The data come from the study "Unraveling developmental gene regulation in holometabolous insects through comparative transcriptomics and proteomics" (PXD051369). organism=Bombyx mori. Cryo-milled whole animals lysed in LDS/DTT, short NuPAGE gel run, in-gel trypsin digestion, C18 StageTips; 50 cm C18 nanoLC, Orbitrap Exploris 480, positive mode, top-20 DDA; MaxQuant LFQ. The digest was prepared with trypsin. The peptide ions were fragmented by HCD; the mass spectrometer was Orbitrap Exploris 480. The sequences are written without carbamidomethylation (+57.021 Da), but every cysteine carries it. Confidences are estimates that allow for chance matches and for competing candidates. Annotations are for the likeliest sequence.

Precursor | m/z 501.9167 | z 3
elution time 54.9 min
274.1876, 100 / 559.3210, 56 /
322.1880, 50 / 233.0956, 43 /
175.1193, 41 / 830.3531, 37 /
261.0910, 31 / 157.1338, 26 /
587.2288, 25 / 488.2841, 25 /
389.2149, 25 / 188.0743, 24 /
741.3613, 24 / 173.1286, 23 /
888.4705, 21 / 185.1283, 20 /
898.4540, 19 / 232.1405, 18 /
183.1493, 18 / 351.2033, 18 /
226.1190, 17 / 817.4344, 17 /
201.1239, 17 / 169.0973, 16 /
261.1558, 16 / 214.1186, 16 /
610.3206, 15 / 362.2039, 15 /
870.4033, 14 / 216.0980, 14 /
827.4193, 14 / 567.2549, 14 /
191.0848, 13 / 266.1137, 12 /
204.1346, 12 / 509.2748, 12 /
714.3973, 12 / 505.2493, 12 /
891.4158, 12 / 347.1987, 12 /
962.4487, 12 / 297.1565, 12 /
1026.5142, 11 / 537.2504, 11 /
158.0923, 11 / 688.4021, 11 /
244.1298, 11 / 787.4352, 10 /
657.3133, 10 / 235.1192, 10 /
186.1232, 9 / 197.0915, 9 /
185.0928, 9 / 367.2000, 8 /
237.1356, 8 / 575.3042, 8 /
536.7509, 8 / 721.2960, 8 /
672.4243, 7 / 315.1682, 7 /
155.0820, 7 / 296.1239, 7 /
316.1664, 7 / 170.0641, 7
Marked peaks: 175.1193 [y1+], 322.1880 [y2+], 891.4158 [y7+], 962.4487 [y8+], 214.1186 [b2+], 315.1682 [b3+], 158.0923 [y1-NH3+], 657.3133 [y5-CH4SO+], 827.4193 [y7-CH4SO+], 898.4540 [y8-CH4SO+], 1026.5142 [y9-CH4SO+], 536.7509 [y9-H2O++], 537.2504 [y9-NH3++], 197.0915 [b2-NH3+], 297.1565 [b3-H2O+], 186.1232 [a2+]
Call: VNTVQAGLHM[Oxidation]DFR 99%
Modified residues: oxidation on M10 | Calculated mass: 1502.7300 Da | Precursor mass error: -1.1 ppm | Share of listed intensity explained: 22% | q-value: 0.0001 | Source protein: Uncharacterized protein (e96h0303, Q402D2) | Residues: 66-78 | Order not shown by the fragments: V1-N2, V4-Q5, G7-D11
Likely co-fragmented peptide: MEMTFTNK [z=2] - 261.0910 [b2+], 261.1558 [y2+], 362.2039 [y3+], 509.2748 [y4+], 610.3206 [y5+], 741.3613 [y6+], 870.4033 [y7+]